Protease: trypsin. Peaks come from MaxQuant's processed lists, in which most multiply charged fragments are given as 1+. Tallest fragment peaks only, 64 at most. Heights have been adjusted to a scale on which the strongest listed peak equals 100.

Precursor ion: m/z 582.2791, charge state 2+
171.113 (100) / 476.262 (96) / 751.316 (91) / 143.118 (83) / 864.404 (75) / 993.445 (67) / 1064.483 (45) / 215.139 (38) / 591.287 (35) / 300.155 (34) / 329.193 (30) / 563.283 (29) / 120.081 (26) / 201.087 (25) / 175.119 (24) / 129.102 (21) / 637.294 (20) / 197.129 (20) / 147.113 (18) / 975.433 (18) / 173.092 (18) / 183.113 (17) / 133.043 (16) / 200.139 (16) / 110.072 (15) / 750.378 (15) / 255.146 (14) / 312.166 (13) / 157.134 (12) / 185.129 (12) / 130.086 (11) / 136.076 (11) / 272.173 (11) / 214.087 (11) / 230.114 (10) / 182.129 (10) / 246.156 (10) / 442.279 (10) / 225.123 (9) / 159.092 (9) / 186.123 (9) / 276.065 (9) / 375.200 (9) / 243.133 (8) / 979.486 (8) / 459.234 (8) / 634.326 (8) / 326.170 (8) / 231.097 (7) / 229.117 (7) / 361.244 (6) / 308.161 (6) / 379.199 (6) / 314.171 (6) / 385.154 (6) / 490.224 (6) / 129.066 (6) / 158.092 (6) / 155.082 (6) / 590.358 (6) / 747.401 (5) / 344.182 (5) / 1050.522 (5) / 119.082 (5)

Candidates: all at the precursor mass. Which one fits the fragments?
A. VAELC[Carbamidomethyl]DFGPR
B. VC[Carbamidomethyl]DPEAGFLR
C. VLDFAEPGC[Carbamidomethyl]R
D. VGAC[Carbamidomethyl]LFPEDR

A: VAELC[Carbamidomethyl]DFGPR. Matched b and y ion counts: 11 for A, 2 for B, 2 for C and 2 for D.

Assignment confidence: very high, 99%
Explained peaks: b2+ = 171.113 | y4+ = 476.262 | y6+ = 751.316 | a2+ = 143.118 | y7+ = 864.404 | y8+ = 993.445 | y9+ = 1064.483 | internal-EL-CO = 215.139 | y5+ = 591.287 | b3+ = 300.155 | y3+ = 329.193 | imm F = 120.081 | internal-AE = 201.087 | y1+ = 175.119 | y8-H2O+ = 975.433 | internal-AE-CO = 173.092 | imm C(cam) = 133.043 | y2-NH3+ = 255.146 | y3-NH3+ = 312.166 | y2+ = 272.173 | internal-EL-H2O = 225.123 | internal-C[Carbamidomethyl]D = 276.065 | internal-EL = 243.133 | y4-NH3+ = 459.234 | internal-AEL = 314.171 | y1-NH3+ = 158.092 | internal-GP = 155.082